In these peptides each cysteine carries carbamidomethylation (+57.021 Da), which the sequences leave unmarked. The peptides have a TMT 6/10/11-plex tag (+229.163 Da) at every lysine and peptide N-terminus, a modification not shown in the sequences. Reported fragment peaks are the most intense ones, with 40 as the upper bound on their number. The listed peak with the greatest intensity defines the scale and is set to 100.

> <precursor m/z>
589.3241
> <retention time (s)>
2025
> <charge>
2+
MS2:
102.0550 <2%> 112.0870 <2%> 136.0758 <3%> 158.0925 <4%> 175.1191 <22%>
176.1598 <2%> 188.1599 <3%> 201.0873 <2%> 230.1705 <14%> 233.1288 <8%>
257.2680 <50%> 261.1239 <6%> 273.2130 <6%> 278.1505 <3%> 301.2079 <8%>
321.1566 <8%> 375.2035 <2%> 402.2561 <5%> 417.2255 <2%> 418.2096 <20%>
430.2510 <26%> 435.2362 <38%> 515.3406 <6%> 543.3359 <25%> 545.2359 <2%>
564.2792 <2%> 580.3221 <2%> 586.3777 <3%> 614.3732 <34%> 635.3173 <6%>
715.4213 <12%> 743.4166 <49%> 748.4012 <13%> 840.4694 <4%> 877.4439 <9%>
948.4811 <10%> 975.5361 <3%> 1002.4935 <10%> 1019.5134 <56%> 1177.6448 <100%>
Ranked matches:
* AEIAEPYR: near certain, 99%
Modified residues: only the fixed ones
Calculated mass: 1176.6342 Da
Precursor error: -0.5 ppm
Intensity explained: 76%
Bonds covered: 7 of 7
Protein's organism: Bacillus subtilis
Precursor neutral mass: 1176.634 Da
Peptide ends: one end was not made by the enzyme
Stretches of unproven order: none
Matched peaks:
102.0550: Imm-E
112.0870: Imm-R-NH3
136.0758: Imm-Y
158.0925: y1-NH3+
175.1191: y1+
201.0873: int(AE)
230.1705: whole tag
233.1288: int(PY-CO)
261.1239: int(PY)
273.2130: a1+
301.2079: b1+
321.1566: y2-NH3+
402.2561: a2+
417.2255: y3-H2O+
418.2096: y3-NH3+
430.2510: b2+
435.2362: y3+
515.3406: a3+
543.3359: b3+
564.2792: y4+
580.3221: precursor-H2O++
586.3777: a4+
614.3732: b4+
635.3173: y5+
715.4213: a5+
743.4166: b5+
748.4012: y6+
840.4694: b6+
877.4439: y7+
1177.6448: precursor+

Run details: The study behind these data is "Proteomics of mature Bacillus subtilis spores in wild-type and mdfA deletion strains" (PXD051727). The specimen is from Bacillus subtilis PY79. Sample details: strain: PY79; material: mature spores; extract: high pH reversed-phase peptide fraction; fraction: 1. Peptides were generated by digestion with trypsin. The peptides were measured on Orbitrap Fusion.